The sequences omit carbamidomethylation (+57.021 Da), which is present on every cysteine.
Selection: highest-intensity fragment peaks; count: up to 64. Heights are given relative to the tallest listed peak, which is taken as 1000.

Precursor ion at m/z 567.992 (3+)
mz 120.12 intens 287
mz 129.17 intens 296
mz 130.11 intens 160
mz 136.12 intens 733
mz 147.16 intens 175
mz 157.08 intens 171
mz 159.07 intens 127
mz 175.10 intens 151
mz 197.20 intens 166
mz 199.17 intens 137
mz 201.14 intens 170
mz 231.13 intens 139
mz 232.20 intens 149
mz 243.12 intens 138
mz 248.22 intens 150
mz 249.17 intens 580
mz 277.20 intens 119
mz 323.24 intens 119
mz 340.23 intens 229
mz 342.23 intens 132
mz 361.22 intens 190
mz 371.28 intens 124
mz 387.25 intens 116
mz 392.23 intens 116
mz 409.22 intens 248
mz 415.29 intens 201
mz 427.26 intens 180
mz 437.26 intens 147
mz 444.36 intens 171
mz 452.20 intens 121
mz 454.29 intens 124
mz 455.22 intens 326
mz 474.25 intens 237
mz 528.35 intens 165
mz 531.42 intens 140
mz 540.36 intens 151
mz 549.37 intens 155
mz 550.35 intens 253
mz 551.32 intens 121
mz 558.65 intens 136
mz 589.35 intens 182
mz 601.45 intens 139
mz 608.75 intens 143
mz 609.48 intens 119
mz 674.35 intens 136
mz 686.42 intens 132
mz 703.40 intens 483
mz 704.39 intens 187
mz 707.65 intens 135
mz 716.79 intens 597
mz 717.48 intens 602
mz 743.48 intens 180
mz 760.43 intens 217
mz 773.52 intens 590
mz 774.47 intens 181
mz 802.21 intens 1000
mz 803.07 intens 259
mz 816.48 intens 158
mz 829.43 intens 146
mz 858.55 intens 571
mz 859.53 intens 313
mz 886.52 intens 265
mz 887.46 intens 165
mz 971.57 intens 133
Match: VGISETAEKLAELLTK, probability 99%
Chemical formula: C75H132N18O26 | Share of listed intensity explained: 28% | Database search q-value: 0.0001 | Protein's organism: Exaiptasia diaphana | Observed mass: 1700.954 Da | Residues whose order the peaks leave open: S4-E5, A7-L10
Peak assignments: y1 = 147.16; y2 = 248.22; y3 = 361.22; y4 = 474.25; y6 = 674.35; y10++ = 558.65; y11++ = 608.75; y13++ = 716.79; y14++ = 773.52; y15++ = 802.21; b2 = 157.08; b11++ = 550.35; y2-NH3 = 231.13; a2 or y1-H2O = 129.17

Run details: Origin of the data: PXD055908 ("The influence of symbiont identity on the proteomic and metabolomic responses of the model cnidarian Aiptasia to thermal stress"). The material is from Exaiptasia diaphana. The sample: material: host tissue fraction (symbionts removed). Protein cleavage by trypsin. Instrument = Orbitrap Fusion Lumos; fragmentation = HCD. Expect fragment mass errors of up to 0.5 m/z.